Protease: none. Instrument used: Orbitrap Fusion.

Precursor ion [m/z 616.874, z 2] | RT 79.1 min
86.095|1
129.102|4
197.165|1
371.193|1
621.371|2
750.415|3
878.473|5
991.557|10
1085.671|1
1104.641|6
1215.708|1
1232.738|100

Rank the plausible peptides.
#1 KLLQEIVRSF	secure, 99%

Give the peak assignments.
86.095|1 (immonium L/I)
129.102|4 (unassigned)
197.165|1 (unassigned)
371.193|1 (int. LQE)
621.371|2 (y5)
750.415|3 (y6)
878.473|5 (y7)
991.557|10 (y8)
1085.671|1 (unassigned)
1104.641|6 (y9)
1215.708|1 (unassigned)
1232.738|100 (precursor)